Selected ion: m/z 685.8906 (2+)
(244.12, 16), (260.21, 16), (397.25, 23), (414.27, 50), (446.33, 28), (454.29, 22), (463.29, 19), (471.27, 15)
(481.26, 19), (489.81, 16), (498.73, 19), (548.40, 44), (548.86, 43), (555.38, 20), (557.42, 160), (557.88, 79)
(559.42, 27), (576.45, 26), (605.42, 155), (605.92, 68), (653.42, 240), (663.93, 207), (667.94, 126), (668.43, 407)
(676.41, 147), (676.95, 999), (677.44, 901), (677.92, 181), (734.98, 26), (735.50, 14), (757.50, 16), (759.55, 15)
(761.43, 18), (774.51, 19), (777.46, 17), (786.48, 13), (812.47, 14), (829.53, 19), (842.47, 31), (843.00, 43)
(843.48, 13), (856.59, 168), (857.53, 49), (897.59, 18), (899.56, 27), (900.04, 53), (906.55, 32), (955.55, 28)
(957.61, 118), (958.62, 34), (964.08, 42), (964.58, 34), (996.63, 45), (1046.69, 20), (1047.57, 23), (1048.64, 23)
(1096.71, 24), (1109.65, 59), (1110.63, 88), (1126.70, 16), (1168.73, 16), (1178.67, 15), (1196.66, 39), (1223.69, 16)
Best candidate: QERTPSLLALSR
P(correct): 99%
Other candidates: none in contention
PTMs: none
Share of listed intensity explained: 36%
From protein: Transketolase (BAE27_14770, A0A1E7YWH2)
Residues whose order the peaks leave open: Q1-E2, P5-L7
Peaks accounted for: y4 446.33; y5 +L 559.42; y8 +PSL 856.59; y9 +T 957.61; y10++ +R 557.42; b3 +QER 414.27; b7 812.47; b9 +LA 996.63; b10 +L 1109.65; b10++ 555.38; b11 +S 1196.66; y10-NH3 1096.71; y10-H2O++ 548.40; b3-NH3 397.25; p-H2O++ 676.95; y8 iso1 857.53; y9 iso1 958.62

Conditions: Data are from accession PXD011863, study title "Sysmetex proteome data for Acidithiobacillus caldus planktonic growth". Species: Acidithiobacillus caldus. Sample conditions: material: planktonic cells. Protein cleavage by trypsin. Tandem mass spectra were obtained on LTQ Orbitrap Elite. Fragment tolerance: 0.5 m/z.